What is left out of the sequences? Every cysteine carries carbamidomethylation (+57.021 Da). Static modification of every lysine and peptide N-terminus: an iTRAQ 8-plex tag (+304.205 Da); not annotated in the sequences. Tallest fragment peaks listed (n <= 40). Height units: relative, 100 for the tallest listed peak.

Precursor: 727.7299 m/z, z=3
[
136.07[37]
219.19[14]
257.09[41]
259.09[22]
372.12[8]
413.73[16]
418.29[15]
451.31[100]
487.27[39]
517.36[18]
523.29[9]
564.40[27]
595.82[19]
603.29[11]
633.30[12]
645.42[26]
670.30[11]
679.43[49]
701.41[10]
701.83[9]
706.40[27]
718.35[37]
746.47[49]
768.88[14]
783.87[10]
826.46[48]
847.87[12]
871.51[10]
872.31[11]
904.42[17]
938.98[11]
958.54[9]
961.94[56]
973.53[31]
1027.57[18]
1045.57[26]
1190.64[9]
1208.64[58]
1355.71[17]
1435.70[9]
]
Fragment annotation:
451.31 → y1
564.40 → y2
679.43 → y3
826.46 → y4
413.73 → y4(2+)
973.53 → y5
487.27 → y5(2+)
1435.70 → y9
718.35 → y9(2+)
768.88 → y10(2+)
418.29 → b1
517.36 → b2
645.42 → b3
746.47 → b4
958.54 → b6
1045.57 → b7
1208.64 → b8
1355.71 → b9
1027.57 → b7-18
1190.64 → b8-18
706.40 → precursor-64(3+)
136.07 → Imm-Y
Candidates:
1. LVQTPN(+0.98)SYFM(+15.99)DIK: almost certain
Modified residues: deamidation on N6 and oxidation on M10
Formula: C85[13C]14H157N21[15N]2O29S
Theoretical neutral mass: 2180.1649 Da
Error: +1.4 ppm
Share of listed intensity explained: 70%
Protein match: 40S ribosomal protein S27 (PTTT1_LOCUS6119, A0A8J9S307)

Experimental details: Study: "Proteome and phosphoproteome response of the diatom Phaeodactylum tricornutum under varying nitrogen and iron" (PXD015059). The sample was sourced from Phaeodactylum tricornutum. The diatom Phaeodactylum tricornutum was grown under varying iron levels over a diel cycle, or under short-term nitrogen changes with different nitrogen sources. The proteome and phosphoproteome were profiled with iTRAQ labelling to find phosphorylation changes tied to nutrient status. Experimental condition: material: cells. Proteins were cut into peptides with trypsin. Instrument for these spectra: LTQ Orbitrap Velos.